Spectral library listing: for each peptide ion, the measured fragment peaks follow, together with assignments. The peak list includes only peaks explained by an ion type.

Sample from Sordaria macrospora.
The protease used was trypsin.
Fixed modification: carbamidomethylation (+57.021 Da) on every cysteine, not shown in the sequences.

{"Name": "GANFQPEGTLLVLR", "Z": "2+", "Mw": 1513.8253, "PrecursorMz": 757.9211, "masses": [997.602, 243.109, 1125.661, 390.177, 362.182, 501.209, 771.508, 175.119, 120.081, 1108.634, 234.124, 129.066, 262.119, 979.594, 276.133, 900.557, 373.152, 288.203, 554.328, 1272.736, 387.271, 499.305, 518.235, 500.226, 500.353, 980.582, 613.439, 611.338], "heights": [999, 117, 117, 102, 81, 69, 62, 43, 39, 38, 35, 35, 30, 26, 26, 26, 24, 24, 22, 21, 19, 18, 17, 16, 15, 15, 14, 11], "assignment": ["y9", "b3", "y10", "b4", "a4", "b5-17", "y7", "y1", "imm(F)", "y10-17", "NF-28 internal", "b2", "NF internal", "y9-18", "FQ internal", "y8", "b4-17", "y2", "y10-18^2+", "y11", "y3", "y9^2+", "b5", "b5-18", "y4", "y9-17", "y5", "PEGTLL internal"]}
Certainty: 0.99

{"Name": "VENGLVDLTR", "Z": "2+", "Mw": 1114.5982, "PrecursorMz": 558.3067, "masses": [887.494, 603.346, 201.124, 229.118, 773.451, 504.278, 389.250, 716.433, 86.097, 870.468, 285.155, 1016.533, 999.507, 175.119, 102.055, 998.520, 172.072, 400.183, 276.167, 87.056, 244.093, 226.082, 301.114, 283.104, 384.222, 496.240, 343.162, 259.138, 84.045, 88.040, 487.253], "heights": [999, 648, 638, 480, 435, 366, 259, 176, 161, 134, 129, 122, 96, 96, 76, 61, 59, 48, 48, 41, 37, 35, 23, 20, 19, 18, 17, 17, 16, 16, 15], "assignment": ["y8", "y5", "a2", "b2", "y7", "y4", "y3", "y6", "imm(L/I)", "y8-17", "NGL internal", "y9", "y9-17", "y1", "imm(E)", "y9-18", "NG internal", "b4", "y2", "imm(N)", "EN internal", "EN-18 internal", "ENG internal", "ENG-18 internal", "NGLV internal", "b5-17", "b3", "y2-17", "imm(E-18)", "imm(D)", "y4-17"]}
Certainty: 0.99

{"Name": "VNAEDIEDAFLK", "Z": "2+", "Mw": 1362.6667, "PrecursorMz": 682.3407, "masses": [214.118, 950.483, 1150.567, 1079.523, 722.370, 835.461, 197.092, 285.155, 478.301, 593.330, 147.113, 120.081, 407.265, 129.102, 186.087, 158.092, 316.113, 260.197, 186.124, 1061.505, 1264.588, 268.128, 201.123, 201.086, 130.086, 334.139, 102.055, 315.129, 173.091, 463.182, 430.154, 512.198, 245.076, 298.102, 704.364, 397.170, 429.198, 1247.568, 358.160, 511.214, 229.118, 473.187, 219.111], "heights": [999, 934, 792, 558, 493, 350, 315, 309, 281, 277, 215, 215, 197, 188, 184, 166, 156, 145, 139, 138, 135, 95, 94, 91, 80, 75, 71, 68, 63, 59, 47, 47, 43, 43, 42, 38, 37, 35, 34, 25, 24, 23, 22], "assignment": ["b2", "y8", "y10", "y9", "y6", "y7", "b2-17", "b3", "y4", "y5", "y1", "imm(F)", "y3", "y1-18", "NA internal", "NA-28 internal", "AED internal", "y2", "a2", "y9-18", "y11", "b3-17", "DI-28 internal", "AE internal", "y1-17", "DAF internal", "imm(E)", "NAE internal", "AE-28 internal", "EDAF internal", "NAED internal", "b5-17", "ED internal", "AED-18 internal", "y6-18", "b4-17", "AEDI internal", "y11-17", "EDI internal", "b5-18", "DI internal", "DIED internal", "AF internal"]}
Certainty: 0.99